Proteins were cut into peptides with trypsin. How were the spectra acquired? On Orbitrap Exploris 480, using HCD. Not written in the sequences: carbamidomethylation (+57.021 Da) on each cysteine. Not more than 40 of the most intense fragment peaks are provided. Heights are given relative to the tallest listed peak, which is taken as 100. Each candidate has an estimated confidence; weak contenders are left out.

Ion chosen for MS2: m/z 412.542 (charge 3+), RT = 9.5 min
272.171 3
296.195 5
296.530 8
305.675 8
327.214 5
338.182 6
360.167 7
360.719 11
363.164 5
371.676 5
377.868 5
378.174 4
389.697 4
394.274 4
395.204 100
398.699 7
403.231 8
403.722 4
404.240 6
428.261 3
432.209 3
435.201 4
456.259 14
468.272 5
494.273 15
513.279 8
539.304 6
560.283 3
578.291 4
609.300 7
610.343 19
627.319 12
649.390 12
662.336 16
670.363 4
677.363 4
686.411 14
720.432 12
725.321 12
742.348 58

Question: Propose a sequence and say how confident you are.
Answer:
1) ARVEGNDVGYR, probability 99%

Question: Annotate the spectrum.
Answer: 395.204 = y3, 742.348 = b7, 494.273 = y4, 456.259 = b4, 725.321 = b7-NH3, 627.319 = b6, 513.279 = b5, 609.300 = y5, 338.182 = y2, 363.164 = b7-NH3++, 371.676 = b7++, 327.214 = b3, 378.174 = y3-NH3, 428.261 = a4

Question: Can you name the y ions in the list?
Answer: y2, y3, y4 and y5.

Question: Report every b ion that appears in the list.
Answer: b3, b4, b5, b6 and b7.

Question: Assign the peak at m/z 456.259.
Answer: The signal at m/z 456.259 is annotated b4: the first 4 residues (ARVE), charge 1+.

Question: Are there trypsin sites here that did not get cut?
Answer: 1 altogether: after R2.